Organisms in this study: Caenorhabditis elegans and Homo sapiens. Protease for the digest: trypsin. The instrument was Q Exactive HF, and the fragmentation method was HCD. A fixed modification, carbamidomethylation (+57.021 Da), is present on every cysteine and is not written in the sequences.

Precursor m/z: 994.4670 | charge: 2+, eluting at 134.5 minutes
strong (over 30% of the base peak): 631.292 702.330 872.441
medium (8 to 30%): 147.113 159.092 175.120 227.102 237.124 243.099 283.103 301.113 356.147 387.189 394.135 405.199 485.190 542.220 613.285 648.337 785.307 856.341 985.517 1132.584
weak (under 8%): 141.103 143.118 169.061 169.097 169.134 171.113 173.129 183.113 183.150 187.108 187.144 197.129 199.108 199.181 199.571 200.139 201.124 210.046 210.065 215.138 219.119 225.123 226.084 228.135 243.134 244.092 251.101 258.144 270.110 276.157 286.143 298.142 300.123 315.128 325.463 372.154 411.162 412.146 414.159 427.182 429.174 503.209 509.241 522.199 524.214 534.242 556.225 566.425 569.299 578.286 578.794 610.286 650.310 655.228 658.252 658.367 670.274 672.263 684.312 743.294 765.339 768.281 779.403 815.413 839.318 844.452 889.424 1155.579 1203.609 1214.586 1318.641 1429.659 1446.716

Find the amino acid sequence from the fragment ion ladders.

The precursor, m/z 994.4670 with charge state 2+, has neutral mass 1986.919 Da.

y series read C-terminus first; origin at water plus a proton (19.018):
y1 147.113: +128.095 = K
y2 276.157: +129.044 = E
y3 405.199: +129.042 = E
y4 534.242: +129.043 = E
y5 631.292: +97.050 = P
y6 702.330: +71.038 = A
y7 815.413: +113.083 = L/I
y8 872.441: +57.028 = G
y9 985.517: +113.076 = L/I
y10 1132.584: +147.067 = F
y11 1203.609: +71.025 = A
y12 1318.641: +115.032 = D
y13 1446.716: +128.075 = Q
What remains between the final y ion and the whole peptide (MH+)? 541.21 = a stretch that the mass alone does not identify

b series read N-terminus first; origin at a proton (1.007):
b2 243.099: +242.092 = possibly N + Q (order not shown)
b3 300.123: +57.024 = G
b4 414.159: +114.036 = N
b5 542.220: +128.061 = Q
b6 670.274: +128.054 = Q
b7 785.307: +115.033 = D
b8 856.341: +71.034 = A

Together the steps give [gap 242.092]GNQQDAFLGLAPEEEK, with each open stretch written as its mass. Leu and Ile weigh the same, so both are written L.

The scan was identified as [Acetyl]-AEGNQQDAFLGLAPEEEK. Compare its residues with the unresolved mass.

Gap 242.092 -> [Acetyl]-AE (242.090)
Calculated mass 1986.917 Da; observed 1986.919 Da.

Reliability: 0.99
Peak labels:
141.103  int. AP-CO
143.118  int. LG-CO
147.113  y1
169.097  int. AP
171.113  int. LG
199.108  int. PE-CO
227.102  int. PE
243.099  b2
244.092  int. QD
258.144  y2-H2O
276.157  y2
283.103  int. EGN-H2O
298.142  int. APE
300.123  b3
301.113  int. EGN
315.128  int. QDA
356.147  int. PEE
372.154  int. QQD
387.189  y3-H2O
405.199  y3
414.159  b4
427.182  int. APEE
429.174  int. EGNQ
485.190  int. PEEE
524.214  b5-H2O
534.242  y4
542.220  b5
613.285  y5-H2O
631.292  y5
670.274  b6
684.312  y6-H2O
702.330  y6
768.281  b7-NH3
785.307  b7
815.413  y7
839.318  b8-NH3
856.341  b8
872.441  y8
985.517  y9
1132.584  y10
1203.609  y11
1318.641  y12
1429.659  y13-NH3
1446.716  y13